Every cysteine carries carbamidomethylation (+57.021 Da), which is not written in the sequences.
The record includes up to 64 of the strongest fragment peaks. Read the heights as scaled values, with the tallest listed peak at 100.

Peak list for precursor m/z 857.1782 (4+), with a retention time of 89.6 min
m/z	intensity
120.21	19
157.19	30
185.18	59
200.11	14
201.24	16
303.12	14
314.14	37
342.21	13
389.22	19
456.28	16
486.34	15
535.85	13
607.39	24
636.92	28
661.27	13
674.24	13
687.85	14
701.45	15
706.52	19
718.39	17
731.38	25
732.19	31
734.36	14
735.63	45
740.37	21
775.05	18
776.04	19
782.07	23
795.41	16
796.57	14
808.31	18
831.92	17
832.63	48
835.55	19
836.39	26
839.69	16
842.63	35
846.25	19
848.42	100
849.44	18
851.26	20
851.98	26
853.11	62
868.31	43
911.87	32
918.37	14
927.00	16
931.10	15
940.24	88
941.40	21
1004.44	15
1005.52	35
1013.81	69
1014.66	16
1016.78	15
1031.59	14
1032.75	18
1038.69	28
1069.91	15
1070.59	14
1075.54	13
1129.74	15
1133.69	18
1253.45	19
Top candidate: ALEVAEEKEAMAQFGSADSGASLGDILGAAFNKK
Estimated probability: 99%
PTMs: none | Theoretical neutral mass: 3424.6821 Da | Mass error: +0.5 ppm | Intensity explained: 50% | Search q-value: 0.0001 | Source protein: 30S ribosomal protein S1 (rpsA, A0A1S1P200) | Position in protein: 531-564 | Taxon: Methylorubrum extorquens
Fragment annotation: Imm-F 120.21 | a2 157.19 | b2 185.18 | b3 314.14 | y3 389.22 | a5 456.28 | b10++ 535.85 | y5 607.39 | b12++ 636.92 | y7-NH3 718.39 | y15++ 731.38 | y7 735.63 | y17++ 832.63 | y8 848.42 | y8 M+1 849.44 | y18++ 868.31 | y19++ 911.87 | y20++ 940.24 | y30+++ 1005.52 | y21++ 1013.81 | b10 1070.59 | y11 1133.69

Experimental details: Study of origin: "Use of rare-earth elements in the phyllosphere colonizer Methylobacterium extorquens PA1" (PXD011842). organism=Methylorubrum extorquens PA1. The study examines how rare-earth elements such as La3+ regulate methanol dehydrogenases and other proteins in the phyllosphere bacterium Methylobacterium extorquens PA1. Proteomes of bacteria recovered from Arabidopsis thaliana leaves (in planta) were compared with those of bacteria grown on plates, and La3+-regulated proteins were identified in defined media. Experimental condition: strain: PA1; material: bacterial cells; setting: in planta (Arabidopsis thaliana phyllosphere). Digestion enzyme: trypsin. Data were collected with HCD fragmentation on Orbitrap Fusion. Fragment masses are of low resolution, good to about 0.5 m/z.